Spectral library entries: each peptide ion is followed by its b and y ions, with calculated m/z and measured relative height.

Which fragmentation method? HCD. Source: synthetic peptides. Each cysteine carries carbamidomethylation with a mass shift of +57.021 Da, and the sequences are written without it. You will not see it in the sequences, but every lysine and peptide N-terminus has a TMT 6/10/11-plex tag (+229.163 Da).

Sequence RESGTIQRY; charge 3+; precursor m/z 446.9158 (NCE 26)
182.081	34	y_1
193.639	14	b_1++
258.161	14	b_2++
301.677	10	b_3++
330.187	17	b_4++
380.711	31	b_5++
437.253	100	b_6++
466.241	97	y_3
501.283	79	b_7++
579.325	66	y_4
659.367	24	b_4
680.373	28	y_5
737.394	34	y_6
760.415	10	b_5
824.426	24	y_7

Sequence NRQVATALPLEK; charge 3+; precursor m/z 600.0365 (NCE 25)
250.661	1	b_2++
358.231	48	y_4++
376.276	7	y_1
399.743	2	b_5++
414.773	4	y_5++
450.267	4	b_6++
485.785	29	b_7++
505.318	14	y_2
542.327	100	b_8++
590.854	7	b_9++
618.402	9	y_3
647.396	6	b_10++
711.917	7	b_11++
715.455	72	y_4
798.478	1	b_5
828.539	3	y_5
899.576	2	y_6
970.563	7	b_7
1083.647	24	b_8

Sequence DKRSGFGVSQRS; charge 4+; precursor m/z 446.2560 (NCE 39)
106.050	10	y_1
262.151	7	y_2
286.857	13	b_3+++
334.875	4	b_5+++
345.197	100	b_1
351.731	7	b_2++
383.898	5	b_6+++
390.210	33	y_3
402.905	20	b_7+++
435.927	8	b_8+++
464.938	15	b_9+++
477.242	55	y_4
479.942	23	y_11+++
507.624	13	b_10+++
576.310	13	y_5
603.853	6	b_7++
633.331	28	y_6
780.400	5	y_7
837.421	8	y_8